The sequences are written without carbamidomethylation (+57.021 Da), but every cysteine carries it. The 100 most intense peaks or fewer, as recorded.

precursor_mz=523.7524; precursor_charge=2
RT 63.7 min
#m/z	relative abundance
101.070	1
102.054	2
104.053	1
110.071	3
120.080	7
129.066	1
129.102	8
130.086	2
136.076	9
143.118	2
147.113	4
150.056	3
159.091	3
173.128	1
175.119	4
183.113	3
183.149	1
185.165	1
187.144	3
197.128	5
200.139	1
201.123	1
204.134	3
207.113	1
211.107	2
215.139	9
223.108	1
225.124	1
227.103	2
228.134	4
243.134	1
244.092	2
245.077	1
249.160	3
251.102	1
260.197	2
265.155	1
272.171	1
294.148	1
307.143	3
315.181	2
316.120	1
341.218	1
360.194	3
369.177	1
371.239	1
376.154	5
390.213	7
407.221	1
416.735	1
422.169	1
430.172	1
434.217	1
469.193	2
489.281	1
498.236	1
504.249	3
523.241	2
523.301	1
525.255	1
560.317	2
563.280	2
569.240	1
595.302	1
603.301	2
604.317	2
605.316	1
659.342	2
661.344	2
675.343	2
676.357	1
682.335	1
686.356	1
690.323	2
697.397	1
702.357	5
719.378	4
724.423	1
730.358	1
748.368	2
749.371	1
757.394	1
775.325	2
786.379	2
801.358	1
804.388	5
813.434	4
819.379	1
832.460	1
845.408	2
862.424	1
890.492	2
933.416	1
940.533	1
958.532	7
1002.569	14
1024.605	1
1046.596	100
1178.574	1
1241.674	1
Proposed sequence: LNEWKPEM (probable)
PTMs: none; Chemical formula: C47H71N11O14S; Monoisotopic mass: 1045.4903 Da; Share of listed intensity explained: 9%; From protein: Uncharacterized protein (g.21967, A0A1B6GLW6); Precursor neutral mass: 1045.490 Da; Cleavage: one end was not made by the enzyme; Stretches of unproven order: P6-E7
Peak identities:
- 102.054: E immonium
- 104.053: M immonium
- 150.056: y1
- 159.091: W immonium
- 200.139: a2
- 211.107: b2-NH3
- 228.134: b2
- 376.154: y3
- 504.249: y4
- 690.323: y5
- 801.358: y6-H2O
- 819.379: y6
- 933.416: y7

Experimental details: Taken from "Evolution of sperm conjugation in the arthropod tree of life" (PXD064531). Experimental condition: organism: Cuerna striata; material: spermatostyles (pooled from several males); extract: SDS-PAGE gel slice, in-gel tryptic digest; fraction: gel slice 2. The proteins underwent trypsin digestion. Recorded on Orbitrap Fusion Lumos.